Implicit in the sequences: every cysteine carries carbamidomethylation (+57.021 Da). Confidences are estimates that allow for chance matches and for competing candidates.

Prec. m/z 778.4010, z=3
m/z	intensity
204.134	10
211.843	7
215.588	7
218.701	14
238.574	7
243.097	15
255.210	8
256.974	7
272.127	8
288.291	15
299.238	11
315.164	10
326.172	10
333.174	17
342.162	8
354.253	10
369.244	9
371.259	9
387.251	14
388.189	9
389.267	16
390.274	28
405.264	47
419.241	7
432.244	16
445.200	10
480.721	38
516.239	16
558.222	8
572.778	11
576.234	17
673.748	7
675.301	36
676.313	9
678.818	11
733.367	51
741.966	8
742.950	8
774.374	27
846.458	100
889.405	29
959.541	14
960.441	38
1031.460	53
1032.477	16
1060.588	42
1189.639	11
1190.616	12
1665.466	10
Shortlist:
1) (+26.02)-TDVSM(+15.99)VVDAAIETIIDSVVEGK (75%)
Measured neutral mass: 2332.181 Da
Interpreted peaks: y8 = 846.458; b10 = 1031.460; y7 = 733.367; y10 = 1060.588; b9 = 960.441; b6 = 675.301; b8 = 889.405; b7 = 774.374; b5 = 576.234; y3 = 333.174; y4 = 432.244; b2 = 243.097; y9 = 959.541; y11 = 1189.639; y2 = 204.134; y3-H2O = 315.164; b5-H2O = 558.222; b3 = 342.162

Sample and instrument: Experimental condition: organism: Synechococcus; treatment: cyanophage infection. Digestion of the proteins employed trypsin. Mass spectrometer Q Exactive, fragmentation HCD.